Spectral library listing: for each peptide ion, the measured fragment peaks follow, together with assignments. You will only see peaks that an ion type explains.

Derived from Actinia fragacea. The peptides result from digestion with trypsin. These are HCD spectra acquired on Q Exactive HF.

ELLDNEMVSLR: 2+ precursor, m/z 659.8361
963.451 | 100 [y8]; 215.138 | 92 [a2]; 1076.535 | 67 [y9];
848.425 | 56 [y7]; 605.341 | 51 [y5]; 375.233 | 50 [y3];
243.133 | 47 [b2]; 474.301 | 36 [y4]; 734.383 | 26 [y6];
175.118 | 19 [y1]; 946.426 | 14 [y8-NH3]; 229.117 | 13 [int LD];
225.122 | 13 [b2-H2O]; 696.316 | 11 [b6-H2O]; 338.206 | 9 [b3-H2O];
288.201 | 8 [y2]; 201.123 | 7 [int SL]; 359.118 | 7 [int DNE];
831.398 | 6 [y7-NH3]; 343.159 | 6 [int LDN]; 716.375 | 6 [y6-H2O];
244.092 | 5 [int NE]; 102.055 | 5 [a1]; 1059.512 | 5 [y9-NH3];
945.435 | 5 [y8-H2O]; 199.180 | 5 [int LL-CO]; 230.076 | 4 [int DN];
453.232 | 4 [b4-H2O]; 472.202 | 4 [int LDNE]; 183.112 | 3 [int SL-H2O];
490.159 | 3 [int DNEM]; 358.207 | 3 [y3-NH3]; 356.216 | 2 [b3];
227.175 | 2 [int LL]; 567.275 | 2 [b5-H2O]; 568.259 | 2 [b5-NH3];
471.243 | 2 [b4]; 830.413 | 2 [y7-H2O]; 216.097 | 2 [int NE-CO];
375.132 | 2 [int NEM]; 1058.527 | 2 [y9-H2O]
Confidence in the match: 99%

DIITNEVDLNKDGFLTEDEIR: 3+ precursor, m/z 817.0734
201.122 | 100 [a2]; 229.117 | 54 [b2]; 1054.497 | 38 [y18²⁺];
762.358 | 34 [y6]; 1079.531 | 28 [y9]; 1194.560 | 24 [y10];
875.438 | 20 [y7]; 1111.050 | 20 [y19²⁺]; 1436.688 | 19 [y12];
1003.979 | 18 [y17²⁺]; 832.900 | 17 [y14²⁺]; 215.138 | 16 [int IT];
120.080 | 16 [imm F]; 342.201 | 14 [b3]; 661.312 | 14 [y5];
1045.991 | 13 [y18-NH3²⁺]; 345.139 | 13 [int TNE]; 288.202 | 12 [y2];
417.243 | 11 [y3]; 882.439 | 11 [y15²⁺]; 175.118 | 9 [y1];
946.956 | 9 [y16²⁺]; 444.208 | 9 [int TNEV]; 244.092 | 9 [int NE];
532.270 | 8 [y4]; 718.848 | 8 [y12²⁺]; 343.160 | 8 [int NEV];
216.096 | 6 [int TN]
Confidence in the match: 99%